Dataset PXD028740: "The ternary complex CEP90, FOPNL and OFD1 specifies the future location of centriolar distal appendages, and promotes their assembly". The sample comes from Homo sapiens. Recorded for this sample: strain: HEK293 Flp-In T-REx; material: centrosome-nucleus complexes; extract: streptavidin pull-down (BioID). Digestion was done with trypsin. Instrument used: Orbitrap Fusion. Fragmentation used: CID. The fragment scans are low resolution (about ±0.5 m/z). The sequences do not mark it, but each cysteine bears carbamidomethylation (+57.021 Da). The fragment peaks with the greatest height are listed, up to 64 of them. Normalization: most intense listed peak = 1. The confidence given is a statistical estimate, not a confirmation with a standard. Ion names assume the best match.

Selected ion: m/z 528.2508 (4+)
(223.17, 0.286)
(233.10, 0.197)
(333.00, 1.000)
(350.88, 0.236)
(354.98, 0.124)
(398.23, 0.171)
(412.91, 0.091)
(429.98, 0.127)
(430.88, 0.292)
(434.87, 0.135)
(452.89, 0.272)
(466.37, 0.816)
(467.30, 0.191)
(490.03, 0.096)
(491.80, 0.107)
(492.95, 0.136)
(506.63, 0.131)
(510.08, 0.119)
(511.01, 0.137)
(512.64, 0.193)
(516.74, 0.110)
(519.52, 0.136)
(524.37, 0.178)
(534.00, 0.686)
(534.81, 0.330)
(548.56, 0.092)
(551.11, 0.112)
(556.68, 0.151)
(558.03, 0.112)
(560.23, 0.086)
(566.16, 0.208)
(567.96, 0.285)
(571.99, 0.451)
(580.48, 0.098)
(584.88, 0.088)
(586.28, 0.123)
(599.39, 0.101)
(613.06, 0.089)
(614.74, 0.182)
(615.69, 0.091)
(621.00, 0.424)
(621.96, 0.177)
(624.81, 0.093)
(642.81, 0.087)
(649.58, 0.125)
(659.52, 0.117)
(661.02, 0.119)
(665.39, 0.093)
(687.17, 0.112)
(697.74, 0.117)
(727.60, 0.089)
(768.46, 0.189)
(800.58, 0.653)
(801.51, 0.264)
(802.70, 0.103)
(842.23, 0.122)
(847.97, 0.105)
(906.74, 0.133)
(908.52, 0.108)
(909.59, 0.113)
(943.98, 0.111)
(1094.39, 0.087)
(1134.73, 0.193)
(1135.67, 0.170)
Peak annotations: 466.37 -> y4, 800.58 -> y13++, 534.00 -> y13+++, 571.99 -> y14+++ +I, 621.00 -> y15+++ +M[+15.9949], 398.23 -> b3 +SYM[+15.9949], 233.10 -> b2-H2O, 223.17 -> a2, 467.30 -> y4 M+1
Top hit: SYM[+15.9949]IPENEFHHKDPPPR, probability 98%
Mods: oxidation on M3
Chemical formula: C94H136N26O28S
Calculated mass: 2108.9738 Da
Precursor mass error: +0.1 ppm
Explained intensity: 31%
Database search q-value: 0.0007
From protein: THO complex subunit 2 (THOC2, Q8NI27)
Observed mass: 2108.974 Da
Stretches of unproven order: S1-Y2, P5-D13, P14-R17